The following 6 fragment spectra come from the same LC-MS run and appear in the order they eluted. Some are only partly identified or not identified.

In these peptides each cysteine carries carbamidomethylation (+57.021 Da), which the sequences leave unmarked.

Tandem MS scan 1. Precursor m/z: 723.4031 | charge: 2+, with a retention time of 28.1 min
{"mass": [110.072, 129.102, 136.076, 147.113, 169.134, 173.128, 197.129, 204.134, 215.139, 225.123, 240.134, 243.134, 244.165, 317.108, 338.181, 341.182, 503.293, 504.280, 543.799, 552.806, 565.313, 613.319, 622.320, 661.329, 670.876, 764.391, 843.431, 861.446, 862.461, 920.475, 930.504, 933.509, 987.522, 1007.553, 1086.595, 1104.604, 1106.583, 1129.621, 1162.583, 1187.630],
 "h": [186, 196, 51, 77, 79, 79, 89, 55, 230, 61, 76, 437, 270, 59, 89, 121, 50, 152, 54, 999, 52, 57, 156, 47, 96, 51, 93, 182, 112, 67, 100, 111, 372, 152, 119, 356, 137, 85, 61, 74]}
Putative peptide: ELVPPDTLHSLPK (probable)
Cleavages seen: 5 of 12; Source protein: Rho guanine nucleotide exchange factor 1 (ARHGEF1, Q92888); Protein's organism: Homo sapiens; Order not shown by the fragments: E1-L2, P5-L11
Peak assignments: immonium H 110.07; y(1)-H2O 129.10; y(1) 147.11; int VP-CO 169.13; int VP 197.13; a(2) 215.14; b(2)-H2O 225.12; b(2) 243.13; y(2) 244.17; int LHS 338.18; y(9)++ 504.28; y(10)-H2O++ 543.80; y(10)++ 552.81; int PPDTLH 661.33; y(9) 1007.55; y(10)-H2O 1086.60; y(10) 1104.60

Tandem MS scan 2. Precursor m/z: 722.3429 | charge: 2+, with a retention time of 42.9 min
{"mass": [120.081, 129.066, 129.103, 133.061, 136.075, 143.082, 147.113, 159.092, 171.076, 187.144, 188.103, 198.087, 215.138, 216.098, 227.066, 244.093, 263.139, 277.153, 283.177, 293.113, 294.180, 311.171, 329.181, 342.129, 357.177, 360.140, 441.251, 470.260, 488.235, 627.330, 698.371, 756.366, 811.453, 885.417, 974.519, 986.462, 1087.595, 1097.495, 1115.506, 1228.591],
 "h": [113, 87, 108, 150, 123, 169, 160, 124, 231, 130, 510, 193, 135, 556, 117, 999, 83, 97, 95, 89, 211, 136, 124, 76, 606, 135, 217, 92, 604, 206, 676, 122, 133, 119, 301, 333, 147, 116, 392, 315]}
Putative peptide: NTLETEEWFFK (confident)
Cleavages seen: 9 of 10; Source protein: Tyrosine-protein kinase Lyn (LYN, P07948); Protein's organism: Homo sapiens; Order not shown by the fragments: N1-T2
Peak assignments: immonium F 120.08; y(1)-H2O 129.10; y(1) 147.11; immonium W 159.09; int TL-CO 187.14; a(2) 188.10; b(2)-H2O 198.09; int TL 215.14; b(2) 216.10; y(2)-NH3 277.15; y(2) 294.18; b(3)-H2O 311.17; b(3) 329.18; int ETE-H2O 342.13; int ETE 360.14; y(3) 441.25; y(4) 627.33; y(5) 756.37; y(6) 885.42; y(7) 986.46; y(8)-H2O 1097.50; y(8) 1115.51; y(9) 1228.59

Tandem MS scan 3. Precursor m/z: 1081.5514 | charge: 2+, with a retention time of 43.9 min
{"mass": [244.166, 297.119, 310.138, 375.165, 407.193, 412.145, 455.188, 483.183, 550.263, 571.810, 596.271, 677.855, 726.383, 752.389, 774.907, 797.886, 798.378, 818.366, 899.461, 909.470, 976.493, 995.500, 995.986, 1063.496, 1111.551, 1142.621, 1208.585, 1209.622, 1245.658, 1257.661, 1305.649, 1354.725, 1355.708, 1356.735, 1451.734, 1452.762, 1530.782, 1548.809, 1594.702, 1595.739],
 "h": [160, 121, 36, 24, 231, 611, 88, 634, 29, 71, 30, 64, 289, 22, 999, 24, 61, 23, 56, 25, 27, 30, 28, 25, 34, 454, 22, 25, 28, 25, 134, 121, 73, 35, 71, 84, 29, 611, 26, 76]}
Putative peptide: QGQDAIPPPDPGEQIFNLPK with an M+1 precursor (probable)
Cleavages seen: 6 of 19; Source protein: Microtubule-associated protein RP/EB family member 2 (MAPRE2, Q15555); Protein's organism: Homo sapiens; Order not shown by the fragments: Q1-I6, P11-L18, P19-K20
Peak assignments: y(2) 244.17; b(3)-NH3 297.12; int PPD 310.14; int PPPD 407.19; b(4)-NH3 412.15; b(5)-NH3 483.18; y(10)++ 571.81; b(6)-NH3 596.27; y(12)++ 677.86; y(13)++ 726.38; y(14)++ 774.91; y(10) 1142.62; y(11) 1257.66; y(14)-H2O 1530.78; y(14) 1548.81

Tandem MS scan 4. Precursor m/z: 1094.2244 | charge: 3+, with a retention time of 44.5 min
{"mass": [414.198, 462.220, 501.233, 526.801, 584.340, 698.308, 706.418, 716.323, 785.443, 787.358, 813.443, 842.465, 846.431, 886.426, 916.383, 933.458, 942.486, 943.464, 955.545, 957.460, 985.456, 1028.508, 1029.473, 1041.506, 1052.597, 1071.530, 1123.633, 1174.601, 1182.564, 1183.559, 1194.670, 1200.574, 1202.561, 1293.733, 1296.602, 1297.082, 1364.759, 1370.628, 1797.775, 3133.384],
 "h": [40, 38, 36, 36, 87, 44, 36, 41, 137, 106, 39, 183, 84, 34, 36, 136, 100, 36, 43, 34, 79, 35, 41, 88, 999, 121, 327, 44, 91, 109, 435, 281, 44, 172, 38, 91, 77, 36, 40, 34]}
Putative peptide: TLLQQTQEEEPSTQSSQAVAAPLGPLLDEAK with an M+1 precursor (probable)
Cleavages seen: 13 of 30; Source protein: tRNA endonuclease ANKZF1 (ANKZF1, Q9H8Y5); Protein's organism: Homo sapiens; Order not shown by the fragments: T1-Q5, T6-Q7, P11-A18, P25-L27, D28-K31
Peak assignments: int PSTQ 414.20; y(4) 462.22; int PSTQS 501.23; y(10)++ 526.80; b(5) 584.34; y(7) 785.44; b(7) 813.44; y(8) 842.47; b(8) 942.49; y(9) 955.55; y(10) 1052.60; b(9) 1071.53; y(11) 1123.63; b(10)-H2O 1182.56; b(10)-H2O isotope 1183.56; y(12) 1194.67; b(10) 1200.57; y(13) 1293.73

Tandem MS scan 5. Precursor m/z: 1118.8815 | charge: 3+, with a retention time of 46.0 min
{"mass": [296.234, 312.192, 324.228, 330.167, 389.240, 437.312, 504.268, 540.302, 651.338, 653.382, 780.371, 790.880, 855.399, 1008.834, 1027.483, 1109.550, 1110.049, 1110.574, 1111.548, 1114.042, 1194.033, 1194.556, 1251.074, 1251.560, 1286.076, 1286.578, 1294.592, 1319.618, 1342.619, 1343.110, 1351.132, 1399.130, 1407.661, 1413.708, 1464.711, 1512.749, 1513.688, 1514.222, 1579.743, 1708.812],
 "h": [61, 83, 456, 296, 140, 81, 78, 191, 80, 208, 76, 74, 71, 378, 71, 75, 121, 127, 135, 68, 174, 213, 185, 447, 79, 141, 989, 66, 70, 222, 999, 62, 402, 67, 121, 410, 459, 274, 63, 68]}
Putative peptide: DLTPLILSNCQYQVEEGRETVQEFDLEK with an M+1 precursor (probable)
Cleavages seen: 13 of 27; Source protein: E3 ubiquitin-protein ligase RNF213 (RNF213, Q63HN8); Protein's organism: Homo sapiens; Order not shown by the fragments: D1-T3, P4-L5, Q11-V14, E16-Q22, L26-K28
Peak assignments: int LTP 312.19; int PLI 324.23; b(3) 330.17; y(3) 389.24; int PLIL 437.31; y(4) 504.27; b(5) 540.30; y(5) 651.34; b(6) 653.38; y(6) 780.37; y(25)+++ 1008.83; b(10)-H2O 1109.55; y(18)++ 1114.04; y(19)++ 1194.03; y(20)++ 1251.07; y(21)-NH3++ 1286.08; y(21)-NH3++ isotope 1286.58; y(21)++ 1294.59; y(22)-NH3++ 1342.62; y(22)-NH3++ isotope 1343.11; y(22)++ 1351.13; y(23)-NH3++ 1399.13; y(23)++ 1407.66; y(25)++ 1512.75; y(13) 1579.74; y(14) 1708.81

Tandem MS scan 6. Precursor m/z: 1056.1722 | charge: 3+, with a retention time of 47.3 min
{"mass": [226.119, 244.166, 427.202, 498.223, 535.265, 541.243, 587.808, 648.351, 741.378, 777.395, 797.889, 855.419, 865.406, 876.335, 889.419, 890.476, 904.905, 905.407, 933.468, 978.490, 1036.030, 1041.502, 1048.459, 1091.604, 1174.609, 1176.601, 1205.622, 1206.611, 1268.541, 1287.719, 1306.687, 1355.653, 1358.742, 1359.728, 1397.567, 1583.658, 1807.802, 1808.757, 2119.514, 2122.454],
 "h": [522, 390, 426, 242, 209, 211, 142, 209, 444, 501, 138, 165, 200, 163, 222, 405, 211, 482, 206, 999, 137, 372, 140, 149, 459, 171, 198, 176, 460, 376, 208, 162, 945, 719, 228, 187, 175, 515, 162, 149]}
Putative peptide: ELDALGHELPVLAPQWEGYDELQ[Deamidated]TDGNR (possible); or ELDALGHELPVLAPQWEGYDELQTDGN[Deamidated]R (possible)
The fragments leave the site open.
Source protein: BH3-interacting domain death agonist (BID, P55957); Protein's organism: Homo sapiens
Peak assignments for the first candidate: int PQWE 541.24; b(11)++ 587.81; b(8) 865.41; y(15)++ 904.91; b(9) 978.49; y(9) 1048.46; b(11) 1174.61; y(11) 1268.54; b(12) 1287.72; b(13) 1358.74; y(12) 1397.57; y(13) 1583.66; y(15) 1808.76

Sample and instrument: Origin (species): Homo sapiens. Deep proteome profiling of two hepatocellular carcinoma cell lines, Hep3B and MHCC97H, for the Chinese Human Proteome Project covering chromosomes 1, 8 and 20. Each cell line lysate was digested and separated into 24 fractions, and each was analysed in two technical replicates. Fragmentation | HCD.